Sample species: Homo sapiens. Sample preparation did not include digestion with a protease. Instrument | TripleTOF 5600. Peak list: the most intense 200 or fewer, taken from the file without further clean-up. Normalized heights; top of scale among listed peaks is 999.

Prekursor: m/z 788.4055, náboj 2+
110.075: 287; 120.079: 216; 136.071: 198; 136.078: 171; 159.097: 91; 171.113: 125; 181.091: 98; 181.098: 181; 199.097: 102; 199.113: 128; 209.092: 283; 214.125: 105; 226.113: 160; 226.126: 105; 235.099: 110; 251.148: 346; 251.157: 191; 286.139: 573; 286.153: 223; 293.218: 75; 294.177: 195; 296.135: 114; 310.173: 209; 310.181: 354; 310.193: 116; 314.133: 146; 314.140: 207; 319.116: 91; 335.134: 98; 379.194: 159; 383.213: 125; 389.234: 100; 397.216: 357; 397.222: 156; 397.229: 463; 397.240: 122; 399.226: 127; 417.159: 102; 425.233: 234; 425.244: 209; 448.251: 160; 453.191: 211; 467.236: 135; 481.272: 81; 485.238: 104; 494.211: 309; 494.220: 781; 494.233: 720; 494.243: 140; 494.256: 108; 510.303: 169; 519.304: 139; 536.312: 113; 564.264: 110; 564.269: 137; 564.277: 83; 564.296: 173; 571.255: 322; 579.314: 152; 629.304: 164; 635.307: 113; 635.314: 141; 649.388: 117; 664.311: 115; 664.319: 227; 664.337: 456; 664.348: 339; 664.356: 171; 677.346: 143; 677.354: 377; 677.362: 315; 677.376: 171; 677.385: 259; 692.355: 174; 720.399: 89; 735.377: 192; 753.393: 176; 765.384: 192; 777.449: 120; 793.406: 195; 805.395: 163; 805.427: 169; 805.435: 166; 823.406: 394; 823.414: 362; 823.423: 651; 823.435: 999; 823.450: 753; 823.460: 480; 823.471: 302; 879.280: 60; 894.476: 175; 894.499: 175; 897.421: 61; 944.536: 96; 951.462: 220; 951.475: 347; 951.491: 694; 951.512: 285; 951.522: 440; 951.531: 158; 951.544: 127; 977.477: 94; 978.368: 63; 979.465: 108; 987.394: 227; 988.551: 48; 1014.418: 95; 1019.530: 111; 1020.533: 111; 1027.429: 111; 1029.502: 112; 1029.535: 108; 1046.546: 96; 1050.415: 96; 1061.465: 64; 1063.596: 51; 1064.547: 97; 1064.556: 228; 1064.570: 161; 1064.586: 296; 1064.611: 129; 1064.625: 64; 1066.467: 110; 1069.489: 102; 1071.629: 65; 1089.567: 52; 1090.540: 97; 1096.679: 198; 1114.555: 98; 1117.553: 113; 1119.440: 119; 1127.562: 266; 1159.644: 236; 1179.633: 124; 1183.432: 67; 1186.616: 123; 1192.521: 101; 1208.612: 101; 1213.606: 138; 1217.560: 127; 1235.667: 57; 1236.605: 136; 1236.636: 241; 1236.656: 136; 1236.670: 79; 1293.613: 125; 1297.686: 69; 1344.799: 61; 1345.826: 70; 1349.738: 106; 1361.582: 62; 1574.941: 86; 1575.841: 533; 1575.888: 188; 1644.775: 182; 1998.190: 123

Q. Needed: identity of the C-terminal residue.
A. The residue is glutamine (Q).

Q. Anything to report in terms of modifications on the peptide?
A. Negative.

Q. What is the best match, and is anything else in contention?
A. EPLGDLGAPSELHLQ
Posterior probability: 0.99

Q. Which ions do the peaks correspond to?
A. 397.22 = y3; 510.30 = y4; 823.44 = y7; 894.48 = y8; 951.49 = y9; 1064.57 = y10; 1236.64 = y12; 1349.74 = y13; 397.22 = b4; 753.39 = b8; 805.43 = y7-H2O; 467.24 = y9-H2O²⁺; 209.09 = b2-H2O; 379.19 = b4-H2O; 494.22 = b5-H2O; 664.34 = b7-H2O; 735.38 = b8-H2O; 286.14 = internal LGD; 399.23 = internal LGDL; 564.28 = internal PSELH; 677.36 = internal PSELHL

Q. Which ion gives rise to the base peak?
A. Ion y7 is the peak at m/z 823.435: the last 7 residues (PSELHLQ), charge 1+.

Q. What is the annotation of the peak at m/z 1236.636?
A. What appears at m/z 1236.636 is y12, namely the last 12 residues (GDLGAPSELHLQ), charge 1+.

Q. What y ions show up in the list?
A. y3, y4, y7, y8, y9, y10, y12 and y13.